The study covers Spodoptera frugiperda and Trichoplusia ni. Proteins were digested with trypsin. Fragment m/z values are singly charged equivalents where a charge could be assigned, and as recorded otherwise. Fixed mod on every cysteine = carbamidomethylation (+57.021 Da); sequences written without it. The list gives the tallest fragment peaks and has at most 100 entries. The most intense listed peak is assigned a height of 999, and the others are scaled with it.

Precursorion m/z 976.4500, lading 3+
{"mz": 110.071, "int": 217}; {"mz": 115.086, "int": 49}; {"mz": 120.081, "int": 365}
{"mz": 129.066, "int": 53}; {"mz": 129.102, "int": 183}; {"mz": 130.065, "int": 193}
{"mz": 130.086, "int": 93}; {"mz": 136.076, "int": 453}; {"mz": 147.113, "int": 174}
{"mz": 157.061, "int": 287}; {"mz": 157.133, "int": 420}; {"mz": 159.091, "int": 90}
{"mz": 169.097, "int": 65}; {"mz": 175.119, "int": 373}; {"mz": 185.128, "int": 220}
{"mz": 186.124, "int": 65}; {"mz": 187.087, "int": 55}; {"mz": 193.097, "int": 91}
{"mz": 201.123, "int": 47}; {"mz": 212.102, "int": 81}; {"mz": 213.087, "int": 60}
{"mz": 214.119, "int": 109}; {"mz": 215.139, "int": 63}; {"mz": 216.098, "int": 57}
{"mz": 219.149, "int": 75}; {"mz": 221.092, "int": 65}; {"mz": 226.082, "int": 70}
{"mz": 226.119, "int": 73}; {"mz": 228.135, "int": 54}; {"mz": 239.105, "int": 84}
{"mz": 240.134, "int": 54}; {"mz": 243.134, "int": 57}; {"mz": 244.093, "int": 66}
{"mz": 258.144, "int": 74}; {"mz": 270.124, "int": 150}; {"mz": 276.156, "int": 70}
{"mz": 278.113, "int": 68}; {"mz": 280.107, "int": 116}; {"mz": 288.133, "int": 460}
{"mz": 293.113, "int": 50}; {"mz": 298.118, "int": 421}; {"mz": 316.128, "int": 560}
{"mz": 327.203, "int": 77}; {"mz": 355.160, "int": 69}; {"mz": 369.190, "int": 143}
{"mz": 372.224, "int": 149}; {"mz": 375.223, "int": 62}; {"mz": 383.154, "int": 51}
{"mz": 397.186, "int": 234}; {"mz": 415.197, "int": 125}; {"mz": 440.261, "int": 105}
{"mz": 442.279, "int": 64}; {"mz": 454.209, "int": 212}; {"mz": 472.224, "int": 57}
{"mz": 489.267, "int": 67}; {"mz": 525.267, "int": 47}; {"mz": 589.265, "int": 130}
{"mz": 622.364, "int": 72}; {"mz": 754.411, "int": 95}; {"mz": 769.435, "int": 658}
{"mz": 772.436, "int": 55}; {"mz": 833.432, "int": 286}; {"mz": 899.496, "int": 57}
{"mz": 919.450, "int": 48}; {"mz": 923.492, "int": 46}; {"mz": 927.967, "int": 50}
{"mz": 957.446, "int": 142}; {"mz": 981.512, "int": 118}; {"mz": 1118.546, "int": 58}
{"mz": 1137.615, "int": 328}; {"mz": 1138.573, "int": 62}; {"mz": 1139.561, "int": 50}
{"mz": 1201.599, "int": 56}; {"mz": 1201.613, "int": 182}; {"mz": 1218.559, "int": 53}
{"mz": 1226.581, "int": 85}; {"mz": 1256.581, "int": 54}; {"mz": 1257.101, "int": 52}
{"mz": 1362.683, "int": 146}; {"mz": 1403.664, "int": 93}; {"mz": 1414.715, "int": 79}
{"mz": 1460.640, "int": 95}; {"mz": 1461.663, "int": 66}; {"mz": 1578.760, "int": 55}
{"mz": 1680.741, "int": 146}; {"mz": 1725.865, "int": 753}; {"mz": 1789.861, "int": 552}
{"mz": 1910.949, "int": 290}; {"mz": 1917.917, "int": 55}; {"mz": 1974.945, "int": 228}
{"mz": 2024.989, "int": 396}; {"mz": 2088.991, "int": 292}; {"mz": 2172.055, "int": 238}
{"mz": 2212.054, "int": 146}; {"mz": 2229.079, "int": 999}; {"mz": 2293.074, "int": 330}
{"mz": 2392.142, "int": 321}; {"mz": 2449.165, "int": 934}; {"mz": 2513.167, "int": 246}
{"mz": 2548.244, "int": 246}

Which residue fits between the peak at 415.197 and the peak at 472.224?
Measured gap 57.027 versus residue mass 57.021: a match to glycine (G).

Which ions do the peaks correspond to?
y1 +R = 175.119; y4 +PAV = 442.279; y7 +FPM[Oxidation] = 833.432; y10 +RPD = 1201.613; y13 +YVD = 1578.760; y15 +PN = 1789.861; y16 +Q = 1917.917; y17 +G = 1974.945; y18 +N = 2088.991; y20 +GF = 2293.074; y22 +GY = 2513.167; b2 +EW = 316.128; b3 +V = 415.197; b4 +G = 472.224; y6-CH4SO = 622.364; y7-CH4SO = 769.435; y9-CH4SO = 981.512; y10-CH4SO = 1137.615; y15-CH4SO = 1725.865; y17-CH4SO = 1910.949; y18-CH4SO = 2024.989; y19-CH4SO = 2172.055; y20-CH4SO = 2229.079; y21-CH4SO = 2392.142; y22-CH4SO = 2449.165; y23-CH4SO = 2548.244; b2-H2O = 298.118; b3-H2O = 397.186; b4-H2O = 454.209; a2 = 288.133; int GYG = 278.113; int DRP = 369.190; imm. F = 120.081; imm. Y = 136.076; imm. W = 159.091

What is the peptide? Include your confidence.
EWVGYGFNGQPNYVDRPDFPM[Oxidation]PAVR
Match confidence: 90%
Not ruled out: none

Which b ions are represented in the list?
b2, b3 and b4.

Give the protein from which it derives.
Cytochrome c oxidase subunit 4 (LOC118277424, A0A2H1W2G2, Spodoptera frugiperda), residues 37 to 61.

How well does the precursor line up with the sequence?
Since the calculated m/z is 976.4572, the error works out to -7.3 ppm.